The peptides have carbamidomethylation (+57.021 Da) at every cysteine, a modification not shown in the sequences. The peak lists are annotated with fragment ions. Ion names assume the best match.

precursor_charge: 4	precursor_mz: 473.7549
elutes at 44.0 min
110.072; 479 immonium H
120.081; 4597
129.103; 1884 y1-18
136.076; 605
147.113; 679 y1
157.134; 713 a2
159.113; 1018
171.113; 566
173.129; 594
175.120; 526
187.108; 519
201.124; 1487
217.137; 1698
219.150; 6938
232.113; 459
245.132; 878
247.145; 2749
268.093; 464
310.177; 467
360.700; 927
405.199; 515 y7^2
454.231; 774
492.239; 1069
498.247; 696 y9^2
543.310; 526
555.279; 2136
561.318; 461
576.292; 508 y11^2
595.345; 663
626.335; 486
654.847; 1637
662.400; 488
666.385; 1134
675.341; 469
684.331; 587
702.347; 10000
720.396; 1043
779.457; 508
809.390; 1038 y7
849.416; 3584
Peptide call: ALNTEVLGVSVDSVHSHK
ID confidence: 60%
Neutral mass: 1890.990 Da
Probably co-isolated: VFFTGSYK [z=2] - b2 247.145, y2 310.177, y4 454.231, y5 555.279, y6 702.347, y7 849.416

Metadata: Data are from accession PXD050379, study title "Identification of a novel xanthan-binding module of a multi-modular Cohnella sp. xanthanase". Sample from Cohnella sp. A xanthan-degrading Cohnella sp. isolate from spoiled food thickener was grown on LB, glucose mineral medium or xanthan mineral medium. Culture supernatant secretomes (three biological replicates per medium) were compared by label-free proteomics to find xanthan-induced enzymes, leading to the xanthanase CspXan9 and its novel CBM66 xanthan-binding module. Sample details: strain: 56 VKM B-36720; genome: JAZDQE000000000; material: culture supernatant (secretome); extract: in-gel tryptic digest. Proteins were cut into peptides with trypsin. Data were collected with HCD fragmentation on Q Exactive HF.